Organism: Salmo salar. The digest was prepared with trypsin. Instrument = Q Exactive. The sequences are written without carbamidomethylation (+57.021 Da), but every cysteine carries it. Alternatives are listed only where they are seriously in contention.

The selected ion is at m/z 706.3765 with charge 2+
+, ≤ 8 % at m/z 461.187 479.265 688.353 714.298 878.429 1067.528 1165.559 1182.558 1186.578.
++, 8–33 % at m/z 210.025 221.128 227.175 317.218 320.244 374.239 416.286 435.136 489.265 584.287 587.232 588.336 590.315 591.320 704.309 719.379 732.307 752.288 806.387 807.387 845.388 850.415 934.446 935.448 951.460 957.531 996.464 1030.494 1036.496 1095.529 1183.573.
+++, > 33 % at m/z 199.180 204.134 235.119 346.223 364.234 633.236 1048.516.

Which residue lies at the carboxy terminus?
K (lysine).

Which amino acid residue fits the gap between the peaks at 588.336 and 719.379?
The distance between the peaks is 131.043, which fits the residue mass of methionine (M), 131.040.

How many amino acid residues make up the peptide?
Peptide length = 13 residues.

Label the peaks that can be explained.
[(204.134, "y2 +GK"), (317.218, "y3 +L"), (416.286, "y4 +V"), (588.336, "y6 +GD"), (719.379, "y7 +M"), (850.415, "y8 +M"), (951.460, "y9 +T"), (1048.516, "y10 +P"), (227.175, "b2 +LL"), (364.234, "b3 +H"), (996.464, "b9"), (1095.529, "b10 +V"), (584.287, "y11-H2O(2+)"), (346.223, "b3-H2O"), (199.180, "a2"), (235.119, "HP internal"), (435.136, "MMGD internal"), (461.187, "PTMM internal"), (633.236, "PTMMGD internal")]

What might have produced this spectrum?
1. LLHPTMMGDVLGK	near certain

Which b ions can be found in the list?
b2, b3, b9 and b10.